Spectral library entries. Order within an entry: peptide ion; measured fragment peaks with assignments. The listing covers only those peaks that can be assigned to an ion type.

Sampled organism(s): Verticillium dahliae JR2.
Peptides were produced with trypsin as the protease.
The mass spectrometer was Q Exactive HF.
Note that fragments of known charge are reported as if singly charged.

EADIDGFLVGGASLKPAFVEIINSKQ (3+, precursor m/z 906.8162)
201.088 3 b2
201.124 20 int SL
216.134 16 int SK
229.119 9 int DI
242.184 2 int LK
275.172 18 y2
286.140 4 int IDG
298.103 44 b3-H2O
316.114 33 b3
318.181 7 int GFL
320.125 21 int DGF
330.179 7 int NSK
344.146 4 int DID
362.203 11 y3
401.203 9 a4
411.188 20 b4-H2O
429.196 4 b4
433.205 17 int IDGF
444.259 3 int KPAF
476.246 22 y4
526.214 11 b5-H2O
583.237 21 b6-H2O
589.330 16 y5
601.248 3 b6
657.358 14 int PAFVEI
702.415 7 y6
730.302 13 b7-H2O
748.319 7 b7
831.466 5 y7
843.391 3 b8-H2O
861.391 3 b8
871.479 2 y17-NH3 2+
929.530 24 y18 2+
942.449 2 b9-H2O
1000.515 2 b20-NH3 2+
1059.589 3 y20 2+
1077.599 4 y9
1137.114 3 y22-NH3 2+
1227.687 4 y11-H2O
1228.665 9 y11-NH3
1245.682 100 y11
1373.768 10 y12
1486.859 7 y13
1573.878 11 y14
1701.938 10 y16
1758.977 36 y17
1971.118 18 y19
2175.203 23 y21
2290.250 33 y22
How sure: 99%

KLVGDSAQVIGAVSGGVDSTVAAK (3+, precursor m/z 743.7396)
159.077 3 int SA
171.113 8 int IG
187.108 6 int VS
200.140 3 y2-H2O
218.150 7 y2
228.135 8 int QV
242.151 7 int IGA
287.137 6 int SAQ
289.187 16 y3
315.166 3 int GAVS
329.147 3 int GGVD
341.257 3 b3
388.255 9 y4
400.220 9 b8 2+
449.754 11 b9 2+
489.304 4 y5
534.806 7 b11 2+
576.339 17 y6
671.365 9 b7
691.362 26 y7
782.395 6 b8-NH3
790.426 10 y8
799.432 61 b8
847.449 34 y9
886.455 9 y10-H2O
898.501 80 b9
904.476 64 y10
973.501 32 y11-H2O
991.506 100 y11
1011.586 16 b10
1068.602 16 b11
1090.572 19 y12
1139.642 44 b12
1218.629 32 y14
1238.703 3 b13
How sure: 99%

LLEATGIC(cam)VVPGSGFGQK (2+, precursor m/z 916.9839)
129.103 2 y1-H2O
159.077 1 int TG
199.180 12 a2
201.087 1 int EA
227.176 12 b2
232.112 1 int C(cam)V-CO
243.135 2 int LE
260.108 2 int C(cam)V
314.172 5 int LEA
331.144 2 int GIC(cam)
332.193 2 y3
333.156 1 int FGQ
356.218 5 b3
359.173 1 int C(cam)VV
427.258 2 b4
430.215 2 y9-NH3 2+
479.263 2 y4
528.298 1 b5
536.282 5 y5
557.329 2 a6
567.314 4 b6-H2O
585.326 7 b6
670.413 1 a7
680.344 2 y7
698.403 1 b7
759.382 6 y8-H2O
760.359 2 y8-NH3
777.391 100 y8
840.432 1 b8-H2O
876.458 18 y9
975.525 6 y10
1135.559 24 y11
1248.639 4 y12
1305.660 10 y13
1477.751 1 y15
How sure: 99%